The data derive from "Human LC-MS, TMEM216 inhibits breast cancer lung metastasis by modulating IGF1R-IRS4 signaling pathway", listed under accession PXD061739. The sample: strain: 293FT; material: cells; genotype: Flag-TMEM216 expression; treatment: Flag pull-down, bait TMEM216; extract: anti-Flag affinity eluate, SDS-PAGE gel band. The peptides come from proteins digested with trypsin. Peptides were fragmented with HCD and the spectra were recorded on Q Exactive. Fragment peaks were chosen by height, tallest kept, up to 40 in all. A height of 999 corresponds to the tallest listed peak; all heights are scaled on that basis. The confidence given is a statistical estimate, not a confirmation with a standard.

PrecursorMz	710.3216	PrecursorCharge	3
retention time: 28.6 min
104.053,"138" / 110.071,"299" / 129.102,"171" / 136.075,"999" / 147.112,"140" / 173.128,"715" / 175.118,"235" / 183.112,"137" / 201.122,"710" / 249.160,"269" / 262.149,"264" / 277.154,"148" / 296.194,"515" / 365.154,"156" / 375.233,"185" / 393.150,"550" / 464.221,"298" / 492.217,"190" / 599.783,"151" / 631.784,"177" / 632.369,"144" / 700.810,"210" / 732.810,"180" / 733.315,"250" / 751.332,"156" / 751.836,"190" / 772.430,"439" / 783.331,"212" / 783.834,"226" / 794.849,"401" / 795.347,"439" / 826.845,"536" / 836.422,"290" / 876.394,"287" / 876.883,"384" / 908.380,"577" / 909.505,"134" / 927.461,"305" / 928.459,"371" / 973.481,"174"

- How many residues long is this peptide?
  A total of 19 residues.

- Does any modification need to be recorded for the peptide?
  Yes, the following: carbamidomethylation on C9 and oxidation on M13.

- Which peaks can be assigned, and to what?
  y1 +R at 175.118, y2 +S at 262.149, y3 +I at 375.233, y6 +ASV at 632.369, y8 +GM[Oxidation] at 836.422, y9 +H at 973.481, y11^2+ +C[Carbamidomethyl]E at 631.784, y13^2+ +SD at 732.810, y14^2+ +T at 783.331, y15^2+ +S at 826.845, y16^2+ +Y at 908.380, b2 +LS at 201.122, y8-CH4SO at 772.430, y11-CH4SO^2+ at 599.783, y13-CH4SO^2+ at 700.810, y14-CH4SO^2+ at 751.332, y15-CH4SO^2+ at 794.849, b2-H2O at 183.112, b3-H2O at 296.194, a2 at 173.128, IY-CO internal at 249.160, IY internal at 277.154, Imm-M at 104.053, Imm-H at 110.071, Imm-Y at 136.075, y13^2+ isotope at 733.315, y14-CH4SO^2+ isotope at 751.836, y14^2+ isotope at 783.834, y15-CH4SO^2+ isotope at 795.347

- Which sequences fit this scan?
  #1 LSIYSTSDC[Carbamidomethyl]EHGM[Oxidation]ASVISR (confidence 90%)

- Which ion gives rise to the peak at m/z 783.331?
  It is y14^2+ at m/z 783.331: the last 14 residues (TSDCEHGMASVISR), charge 2+.